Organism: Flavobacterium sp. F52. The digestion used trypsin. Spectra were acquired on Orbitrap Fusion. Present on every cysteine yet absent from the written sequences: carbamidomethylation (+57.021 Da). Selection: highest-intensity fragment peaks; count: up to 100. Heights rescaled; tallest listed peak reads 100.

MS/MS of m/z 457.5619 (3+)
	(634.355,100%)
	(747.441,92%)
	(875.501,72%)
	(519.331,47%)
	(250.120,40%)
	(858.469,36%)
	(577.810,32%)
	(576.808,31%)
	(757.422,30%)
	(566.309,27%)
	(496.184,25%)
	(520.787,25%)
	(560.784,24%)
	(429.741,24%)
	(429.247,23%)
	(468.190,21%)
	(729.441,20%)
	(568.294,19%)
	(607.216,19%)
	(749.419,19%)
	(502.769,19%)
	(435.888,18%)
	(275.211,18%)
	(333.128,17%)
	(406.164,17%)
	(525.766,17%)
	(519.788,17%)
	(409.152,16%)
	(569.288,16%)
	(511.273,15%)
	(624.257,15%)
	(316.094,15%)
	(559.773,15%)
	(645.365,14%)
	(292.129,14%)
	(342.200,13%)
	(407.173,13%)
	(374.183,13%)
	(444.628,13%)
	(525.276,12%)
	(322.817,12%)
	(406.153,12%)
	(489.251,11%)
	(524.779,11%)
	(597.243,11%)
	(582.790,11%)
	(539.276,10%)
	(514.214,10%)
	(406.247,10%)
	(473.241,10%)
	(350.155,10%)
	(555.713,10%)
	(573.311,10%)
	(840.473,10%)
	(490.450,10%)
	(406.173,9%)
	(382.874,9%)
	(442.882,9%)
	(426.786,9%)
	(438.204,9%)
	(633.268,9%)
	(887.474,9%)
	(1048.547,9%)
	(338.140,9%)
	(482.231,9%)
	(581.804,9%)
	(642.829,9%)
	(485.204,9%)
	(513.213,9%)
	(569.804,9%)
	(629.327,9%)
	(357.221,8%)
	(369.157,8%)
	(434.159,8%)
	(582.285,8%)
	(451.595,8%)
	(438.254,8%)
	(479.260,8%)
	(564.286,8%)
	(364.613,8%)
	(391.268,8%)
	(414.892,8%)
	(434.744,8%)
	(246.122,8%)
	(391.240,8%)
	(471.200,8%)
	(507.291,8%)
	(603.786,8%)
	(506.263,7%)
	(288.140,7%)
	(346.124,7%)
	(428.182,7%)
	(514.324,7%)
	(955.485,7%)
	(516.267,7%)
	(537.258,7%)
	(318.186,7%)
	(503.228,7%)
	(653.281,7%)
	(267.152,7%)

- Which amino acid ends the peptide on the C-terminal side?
  It is lysine (K).

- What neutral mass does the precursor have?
  1369.664 Da, which is the difference m/z − 1.00728 multiplied by 3.

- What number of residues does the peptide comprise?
  A total of 11 residues.

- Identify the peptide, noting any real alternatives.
  SMNYQLDLMKK
Chance of being right: 99%

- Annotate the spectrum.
  275.211 (y2), 406.247 (y3), 519.331 (y4), 634.355 (y5), 747.441 (y6), 875.501 (y7), 438.254 (y7^2+), 519.788 (y8^2+), 576.808 (y9^2+), 333.128 (b3), 496.184 (b4), 729.441 (y6-18), 858.469 (y7-17), 429.247 (y7-18^2+), 429.741 (y7-17^2+), 511.273 (y8-17^2+), 568.294 (y9-17^2+), 316.094 (b3-17), 607.216 (b5-17), 603.786 (b10-18^2+), 468.190 (a4), 292.129 (int(YQ)), 342.200 (int(LDL)), 406.173 (int(NYQ)), 409.152 (int(MNY)), 473.241 (int(LDLM))

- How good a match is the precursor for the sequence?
  Using the theoretical m/z of 457.5651, one obtains an error of -6.9 ppm.

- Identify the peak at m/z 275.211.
  m/z: 275.211 | Ion: y2 | Description: the last 2 residues (KK), charge 1+